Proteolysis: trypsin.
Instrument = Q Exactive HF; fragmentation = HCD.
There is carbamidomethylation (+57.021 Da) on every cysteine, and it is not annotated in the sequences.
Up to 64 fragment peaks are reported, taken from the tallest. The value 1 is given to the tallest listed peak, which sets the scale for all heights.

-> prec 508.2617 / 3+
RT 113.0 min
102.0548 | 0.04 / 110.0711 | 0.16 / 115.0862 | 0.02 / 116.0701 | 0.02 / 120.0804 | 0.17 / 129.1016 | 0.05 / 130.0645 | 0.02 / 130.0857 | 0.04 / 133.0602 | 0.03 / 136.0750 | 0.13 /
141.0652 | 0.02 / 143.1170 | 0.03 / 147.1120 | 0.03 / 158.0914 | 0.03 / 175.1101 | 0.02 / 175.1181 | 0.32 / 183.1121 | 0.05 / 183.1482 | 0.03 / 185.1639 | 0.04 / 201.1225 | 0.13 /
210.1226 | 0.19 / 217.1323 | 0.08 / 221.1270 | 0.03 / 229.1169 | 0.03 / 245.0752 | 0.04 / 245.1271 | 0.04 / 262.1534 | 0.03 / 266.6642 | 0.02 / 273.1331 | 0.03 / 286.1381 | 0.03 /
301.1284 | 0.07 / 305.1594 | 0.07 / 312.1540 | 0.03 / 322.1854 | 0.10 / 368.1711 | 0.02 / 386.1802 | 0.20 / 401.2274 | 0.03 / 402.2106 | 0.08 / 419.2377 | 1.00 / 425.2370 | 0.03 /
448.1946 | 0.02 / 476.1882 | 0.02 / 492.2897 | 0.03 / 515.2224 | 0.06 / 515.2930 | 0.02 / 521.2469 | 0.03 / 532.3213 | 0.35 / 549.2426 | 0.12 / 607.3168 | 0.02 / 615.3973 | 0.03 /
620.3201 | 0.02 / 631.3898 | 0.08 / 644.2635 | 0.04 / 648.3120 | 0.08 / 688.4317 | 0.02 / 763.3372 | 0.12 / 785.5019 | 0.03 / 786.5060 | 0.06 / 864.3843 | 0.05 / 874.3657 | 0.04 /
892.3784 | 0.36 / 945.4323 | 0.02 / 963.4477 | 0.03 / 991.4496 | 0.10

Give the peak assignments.
102.0548 [immonium E], 110.0711 [immonium H], 120.0804 [immonium F], 136.0750 [immonium Y], 158.0914 [y1-17], 175.1181 [y1], 201.1225 [internal-EV-28], 210.1226 [y3^2+], 217.1323 [internal-PF-28], 221.1270 [a2], 229.1169 [internal-EV], 245.0752 [internal-DE], 245.1271 [internal-PF], 266.6642 [y4^2+], 273.1331 [internal-HY-28], 301.1284 [internal-HY], 305.1594 [y2-17], 322.1854 [y2], 368.1711 [b3-18], 386.1802 [b3], 401.2274 [y3-18], 402.2106 [y3-17], 419.2377 [y3], 448.1946 [internal-FHY], 515.2224 [internal-HYVD], 515.2930 [y4-17], 521.2469 [a4], 532.3213 [y4], 549.2426 [b4], 620.3201 [a5], 631.3898 [y5], 648.3120 [b5], 763.3372 [b6], 864.3843 [a7], 874.3657 [b7-18], 892.3784 [b7], 963.4477 [a8], 991.4496 [b8]

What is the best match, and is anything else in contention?
TFHYVDEVLPFR
Probability correct: 0.99
Other candidates: n/a

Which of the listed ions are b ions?
b3, b4, b5, b6, b7 and b8.

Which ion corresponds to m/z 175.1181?
You are looking at y1 at m/z 175.1181, which corresponds to the last residue (R), charge 1+.